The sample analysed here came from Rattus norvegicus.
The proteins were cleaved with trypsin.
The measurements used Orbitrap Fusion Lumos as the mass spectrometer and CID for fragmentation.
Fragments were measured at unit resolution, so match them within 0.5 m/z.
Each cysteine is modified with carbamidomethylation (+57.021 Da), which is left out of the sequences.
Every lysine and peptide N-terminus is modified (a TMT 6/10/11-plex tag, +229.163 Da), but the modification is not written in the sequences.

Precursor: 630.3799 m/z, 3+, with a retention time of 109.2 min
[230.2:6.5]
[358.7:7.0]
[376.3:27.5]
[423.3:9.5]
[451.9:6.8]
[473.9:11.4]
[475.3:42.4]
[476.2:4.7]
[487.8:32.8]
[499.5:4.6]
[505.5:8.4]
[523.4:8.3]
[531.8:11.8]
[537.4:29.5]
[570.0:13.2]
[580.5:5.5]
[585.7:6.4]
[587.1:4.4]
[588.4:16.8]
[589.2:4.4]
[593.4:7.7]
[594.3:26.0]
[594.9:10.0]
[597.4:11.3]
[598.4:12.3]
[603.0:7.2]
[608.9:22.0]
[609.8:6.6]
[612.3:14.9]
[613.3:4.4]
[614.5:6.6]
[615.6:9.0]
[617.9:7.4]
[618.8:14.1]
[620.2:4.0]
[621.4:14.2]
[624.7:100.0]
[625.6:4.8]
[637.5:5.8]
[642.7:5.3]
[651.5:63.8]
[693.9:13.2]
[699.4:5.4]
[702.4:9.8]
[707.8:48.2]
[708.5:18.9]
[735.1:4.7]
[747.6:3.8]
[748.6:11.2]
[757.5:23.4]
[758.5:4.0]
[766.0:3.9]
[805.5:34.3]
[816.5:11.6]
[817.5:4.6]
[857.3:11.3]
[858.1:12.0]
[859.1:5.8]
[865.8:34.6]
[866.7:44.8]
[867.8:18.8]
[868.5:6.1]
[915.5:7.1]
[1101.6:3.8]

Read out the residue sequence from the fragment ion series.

The precursor appears at m/z 630.3799 with charge 3+; its neutral mass is 1888.118 Da.

y series, reading in from the C-terminus, initial value water plus a proton (19.018):
y1 376.3: +357.3 = K(+229.16)
y2 475.3: +99.0 = V
y3 588.4: +113.1 = L/I
y4 702.4: +114.0 = N
y5 816.5: +114.1 = N
y6 915.5: +99.0 = V
From the final y ion to the whole peptide (MH+): 973.6 = a stretch of undetermined residues

Combined: (973.6 Da)VNNLVK. These steps give only the mass of each gap. Each L may be isoleucine.

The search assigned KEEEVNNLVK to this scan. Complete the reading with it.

- [+229.1629]-K[+229.1629]EEE: calculated 973.549, observed 973.6
Whole peptide: calculated 1888.124 Da, measured 1888.118.

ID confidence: secure, 99%
Interpreted peaks: 376.3 -> y1 | 475.3 -> y2 | 588.4 -> y3 | 702.4 -> y4 | 816.5 -> y5 | 915.5 -> y6 | 358.7 -> b2^2 | 423.3 -> b3^2 | 487.8 -> b4^2 | 537.4 -> b5^2 | 594.3 -> b6^2 | 651.5 -> b7^2 | 707.8 -> b8^2 | 757.5 -> b9^2 | 748.6 -> b9-H2O^2 | 624.7 -> precursor-H2O^3 | 476.2 -> y2+i | 589.2 -> y3+i